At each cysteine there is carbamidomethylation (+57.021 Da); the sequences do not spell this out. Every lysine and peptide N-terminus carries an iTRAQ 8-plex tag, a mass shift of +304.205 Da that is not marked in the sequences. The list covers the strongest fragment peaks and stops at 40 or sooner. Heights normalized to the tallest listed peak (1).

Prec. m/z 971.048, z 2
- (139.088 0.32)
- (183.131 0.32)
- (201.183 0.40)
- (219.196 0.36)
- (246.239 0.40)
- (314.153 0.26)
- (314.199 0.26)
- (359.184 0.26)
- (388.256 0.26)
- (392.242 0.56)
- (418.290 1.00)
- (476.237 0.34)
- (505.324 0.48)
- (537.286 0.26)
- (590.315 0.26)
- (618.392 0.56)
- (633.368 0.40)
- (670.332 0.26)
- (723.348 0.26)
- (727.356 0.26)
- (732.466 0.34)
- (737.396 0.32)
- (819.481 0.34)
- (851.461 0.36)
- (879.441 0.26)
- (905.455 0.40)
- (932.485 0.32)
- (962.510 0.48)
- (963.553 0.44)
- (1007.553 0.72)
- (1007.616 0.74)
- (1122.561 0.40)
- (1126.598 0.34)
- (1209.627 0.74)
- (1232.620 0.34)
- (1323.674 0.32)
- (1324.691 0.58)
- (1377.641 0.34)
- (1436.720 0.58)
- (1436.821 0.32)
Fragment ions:
m/z 1209.627: b9
m/z 1007.553: y9
m/z 1436.720: y13
m/z 392.242: b1
m/z 505.324: b2
m/z 962.510: parent-NH3 2+
m/z 633.368: y5
m/z 819.481: b5
m/z 1323.674: y12
Candidates, best first:
- SLINSDAGFVTMILR, probability 99%
Elemental formula: C79[13C]7H145N22[15N]O25S | Share of listed intensity explained: 29% | Bond coverage: 7 of 14 | Source protein: RNA helicase (DDX21, A0ABI7Y3M1) | Residues: 640-654 | Species: Felis catus | Measured neutral mass: 1940.081 Da

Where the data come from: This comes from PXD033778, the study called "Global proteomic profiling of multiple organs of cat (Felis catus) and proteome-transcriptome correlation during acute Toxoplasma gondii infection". This one is from Felis catus. Cleaved with trypsin. The spectra were recorded on TripleTOF 5600.